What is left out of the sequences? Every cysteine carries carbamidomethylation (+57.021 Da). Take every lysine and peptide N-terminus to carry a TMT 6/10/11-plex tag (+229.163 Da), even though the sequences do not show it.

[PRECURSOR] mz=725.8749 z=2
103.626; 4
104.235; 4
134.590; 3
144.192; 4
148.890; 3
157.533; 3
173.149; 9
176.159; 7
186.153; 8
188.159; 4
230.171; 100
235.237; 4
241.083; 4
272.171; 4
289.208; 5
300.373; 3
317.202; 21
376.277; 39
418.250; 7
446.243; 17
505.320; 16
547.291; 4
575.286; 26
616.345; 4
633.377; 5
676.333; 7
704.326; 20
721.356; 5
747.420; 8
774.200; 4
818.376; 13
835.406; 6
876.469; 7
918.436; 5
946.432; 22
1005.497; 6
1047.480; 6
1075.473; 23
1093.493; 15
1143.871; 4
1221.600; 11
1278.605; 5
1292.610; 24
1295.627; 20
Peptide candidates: {"SEEENQEK": "99%"}
Modifications: only the fixed ones
Chemical formula: C54[13C]8H101N13[15N]2O24
Calculated mass: 1449.7353 Da
Precursor mass error: -0.0 ppm
Share of listed intensity explained: 70%
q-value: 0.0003
Explained peaks: tag ion 230.171; a1 289.208; b1 317.202; y1 376.277; a2 418.250; b2 446.243; y2 505.320; a3 547.291; b3 575.286; y3-NH3 616.345; y3 633.377; a4 676.333; b4 704.326; y4 747.420; b5 818.376; y5 876.469; a6 918.436; b6 946.432; y6 1005.497; a7 1047.480; b7 1075.473

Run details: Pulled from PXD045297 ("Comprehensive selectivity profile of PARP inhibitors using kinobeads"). Material from Homo sapiens was analysed. Lysate mix (HEK293, K-562, placenta, HepG2) incubated with kinobeads and inhibitor dose series (30 uM start, 5-fold dilution); TMT labelled, no offline fractionation, Orbitrap LC-MS/MS. Enzyme: trypsin.